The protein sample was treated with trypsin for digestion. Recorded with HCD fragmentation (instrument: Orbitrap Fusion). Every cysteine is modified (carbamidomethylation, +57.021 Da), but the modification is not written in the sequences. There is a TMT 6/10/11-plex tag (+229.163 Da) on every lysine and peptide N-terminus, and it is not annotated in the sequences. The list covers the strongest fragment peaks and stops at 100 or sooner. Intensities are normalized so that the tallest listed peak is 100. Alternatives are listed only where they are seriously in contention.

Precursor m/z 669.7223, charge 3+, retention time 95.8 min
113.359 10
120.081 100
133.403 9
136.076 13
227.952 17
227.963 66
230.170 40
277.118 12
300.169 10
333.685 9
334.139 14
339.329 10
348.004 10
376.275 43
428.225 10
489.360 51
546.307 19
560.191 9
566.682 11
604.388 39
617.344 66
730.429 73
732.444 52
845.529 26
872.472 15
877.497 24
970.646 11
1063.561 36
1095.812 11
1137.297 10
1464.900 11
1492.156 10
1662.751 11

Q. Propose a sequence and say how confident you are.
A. NTTAIFEGVIQDLK (99%)

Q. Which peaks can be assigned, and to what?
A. {"376.275": "y1", "489.360": "y2", "604.388": "y3", "732.444": "y4", "845.529": "y5", "546.307": "b3", "617.344": "b4", "730.429": "b5", "877.497": "b6", "1063.561": "b8", "277.118": "FE internal", "334.139": "FEG internal", "120.081": "imm. F", "230.170": "cleaved tag"}

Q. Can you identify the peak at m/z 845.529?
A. m/z 845.529 is y5: the last 5 residues (IQDLK), charge 1+.

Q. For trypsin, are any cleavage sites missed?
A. Count: 0.